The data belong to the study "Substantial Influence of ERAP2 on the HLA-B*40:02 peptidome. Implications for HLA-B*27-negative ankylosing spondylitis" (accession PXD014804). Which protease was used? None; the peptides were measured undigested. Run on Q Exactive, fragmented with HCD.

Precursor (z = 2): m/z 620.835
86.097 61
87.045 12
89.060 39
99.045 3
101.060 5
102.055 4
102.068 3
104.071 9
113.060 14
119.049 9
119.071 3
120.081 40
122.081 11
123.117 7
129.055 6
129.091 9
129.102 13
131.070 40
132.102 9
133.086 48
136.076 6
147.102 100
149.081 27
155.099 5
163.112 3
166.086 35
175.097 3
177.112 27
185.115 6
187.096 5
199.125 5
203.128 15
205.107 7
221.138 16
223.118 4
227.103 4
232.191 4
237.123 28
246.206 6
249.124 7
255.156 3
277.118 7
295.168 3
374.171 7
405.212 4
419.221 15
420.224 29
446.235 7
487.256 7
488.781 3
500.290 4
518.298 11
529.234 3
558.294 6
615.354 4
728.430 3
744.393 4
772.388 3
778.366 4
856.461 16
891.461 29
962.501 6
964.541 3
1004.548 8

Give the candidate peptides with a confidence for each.
FEKIPEFIAF - secure, 99%

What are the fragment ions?
  86.097 imm(L/I)
  120.081 imm(F)
  166.086 y1+
  891.461 b7+
  237.123 y2+
  518.298 b4+
  1004.548 b8+
  374.171 int. PEF
  487.256 int. IPEF
  249.124 a2+
  446.235 b7++
  277.118 b2+
  558.294 int. PEFIA
  744.393 b6+
  615.354 b5+
  500.290 b4-H2O+
  405.212 b3+
  102.055 imm(E)
  964.541 y8+

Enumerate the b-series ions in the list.
b2, b3, b4, b5, b6, b7 and b8.